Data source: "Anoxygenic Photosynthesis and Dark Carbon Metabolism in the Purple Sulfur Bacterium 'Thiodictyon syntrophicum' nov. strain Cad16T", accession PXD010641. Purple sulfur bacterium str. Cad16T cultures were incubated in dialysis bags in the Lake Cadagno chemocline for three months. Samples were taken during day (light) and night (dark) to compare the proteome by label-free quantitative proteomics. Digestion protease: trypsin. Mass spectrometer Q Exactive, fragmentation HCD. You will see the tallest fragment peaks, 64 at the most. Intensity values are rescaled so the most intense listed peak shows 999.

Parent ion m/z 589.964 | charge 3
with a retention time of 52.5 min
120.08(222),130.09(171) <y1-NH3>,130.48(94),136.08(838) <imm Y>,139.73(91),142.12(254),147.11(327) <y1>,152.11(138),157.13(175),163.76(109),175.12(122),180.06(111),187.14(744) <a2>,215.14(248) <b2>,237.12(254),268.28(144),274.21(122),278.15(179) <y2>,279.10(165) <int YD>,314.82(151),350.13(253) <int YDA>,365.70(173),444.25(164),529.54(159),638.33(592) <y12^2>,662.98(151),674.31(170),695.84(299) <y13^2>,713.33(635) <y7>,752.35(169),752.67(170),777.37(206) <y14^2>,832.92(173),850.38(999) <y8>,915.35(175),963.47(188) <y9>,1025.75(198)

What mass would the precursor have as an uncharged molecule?
Taking the proton mass 1.00728 off the m/z and then multiplying by 3 gives 1766.870 Da.

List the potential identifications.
{"ITYDALQIHGGTGYMK": "secure, 99%"}

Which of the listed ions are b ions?
b2.